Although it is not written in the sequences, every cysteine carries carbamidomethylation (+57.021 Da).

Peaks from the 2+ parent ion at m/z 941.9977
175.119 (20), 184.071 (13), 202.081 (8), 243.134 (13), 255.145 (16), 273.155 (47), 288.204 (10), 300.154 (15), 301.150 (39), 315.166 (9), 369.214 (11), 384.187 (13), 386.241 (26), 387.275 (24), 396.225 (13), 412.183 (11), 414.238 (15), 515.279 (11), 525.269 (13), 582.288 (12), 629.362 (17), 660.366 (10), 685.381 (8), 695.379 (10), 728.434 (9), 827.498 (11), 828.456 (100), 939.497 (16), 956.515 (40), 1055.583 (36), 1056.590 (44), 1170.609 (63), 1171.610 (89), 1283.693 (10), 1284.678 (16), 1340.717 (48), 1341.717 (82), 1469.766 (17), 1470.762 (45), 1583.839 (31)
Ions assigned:
m/z 175.119: y1 +R
m/z 288.204: y2 +L
m/z 387.275: y3 +V
m/z 660.366: y6 +SAD
m/z 828.456: y8 +PA
m/z 956.515: y9 +Q
m/z 1055.583: y10 +V
m/z 1170.609: y11 +D
m/z 1283.693: y12 +I
m/z 1340.717: y13 +G
m/z 1469.766: y14 +E
m/z 202.081: b3 +GSG
m/z 301.150: b4 +V
m/z 414.238: b5 +L
m/z 939.497: y9-NH3
m/z 184.071: b3-H2O
m/z 396.225: b5-H2O
m/z 525.269: b6-H2O
m/z 582.288: b7-H2O
m/z 273.155: a4
m/z 386.241: a5
m/z 243.134: LE internal
m/z 300.154: LEG internal
m/z 384.187: QPAS internal
m/z 1056.590: y10 iso1
m/z 1171.610: y11 iso1
Best candidate: GSGVLEGIDVQPASADVLR (0.99)
Mods: none
Chemical formula: C80H135N23O29
Calculated mass: 1881.9796 Da
Error: +0.7 ppm
Explained intensity: 72%
Bonds covered: 13 of 18
Order not fixed by the main ion series: G1-G3, P12-A13, S14-D16

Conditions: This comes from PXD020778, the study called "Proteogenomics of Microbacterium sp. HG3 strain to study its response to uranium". Species of origin: Microbacterium sp. The sample: strain: HG3. Protease: trypsin. Tandem mass spectra were obtained on Q Exactive HF.